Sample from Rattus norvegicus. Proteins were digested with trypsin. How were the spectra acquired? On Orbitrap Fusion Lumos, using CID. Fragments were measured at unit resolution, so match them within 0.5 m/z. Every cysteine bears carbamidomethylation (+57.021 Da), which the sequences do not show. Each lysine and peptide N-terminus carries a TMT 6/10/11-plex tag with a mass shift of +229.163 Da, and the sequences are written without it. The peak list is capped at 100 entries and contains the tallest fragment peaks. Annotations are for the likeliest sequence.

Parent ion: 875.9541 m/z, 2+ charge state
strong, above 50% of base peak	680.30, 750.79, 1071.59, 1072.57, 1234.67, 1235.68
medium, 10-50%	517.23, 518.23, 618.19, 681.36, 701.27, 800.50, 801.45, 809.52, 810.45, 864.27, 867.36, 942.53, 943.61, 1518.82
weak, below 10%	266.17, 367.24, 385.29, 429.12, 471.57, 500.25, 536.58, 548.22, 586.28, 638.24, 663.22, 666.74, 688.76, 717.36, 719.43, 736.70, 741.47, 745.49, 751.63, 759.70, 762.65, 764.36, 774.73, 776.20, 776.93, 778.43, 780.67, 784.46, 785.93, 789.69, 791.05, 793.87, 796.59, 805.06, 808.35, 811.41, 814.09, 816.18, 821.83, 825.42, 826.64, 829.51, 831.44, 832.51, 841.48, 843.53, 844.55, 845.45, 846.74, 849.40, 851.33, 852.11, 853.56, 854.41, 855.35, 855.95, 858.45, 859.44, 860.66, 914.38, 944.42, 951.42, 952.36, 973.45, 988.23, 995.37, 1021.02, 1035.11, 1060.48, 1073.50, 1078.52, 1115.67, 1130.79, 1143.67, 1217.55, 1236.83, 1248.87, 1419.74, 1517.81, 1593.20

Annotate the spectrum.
{"517.23": "y5+", "680.30": "y6+", "809.52": "y7+", "951.42": "y9+", "586.28": "b3+", "800.50": "b5+", "942.53": "b7+", "1071.59": "b8+", "1234.67": "b9+", "1517.81": "b12+", "500.25": "y5-NH3+", "663.22": "y6-NH3+", "853.56": "b6-H2O+", "843.53": "a6+", "518.23": "y5+ isotope", "801.45": "b5+ isotope"}

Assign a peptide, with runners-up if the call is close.
  QIDTLAAEYPSVTN | 0.99

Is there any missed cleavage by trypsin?
The peptide contains none.

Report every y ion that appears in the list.
y5, y6, y7 and y9.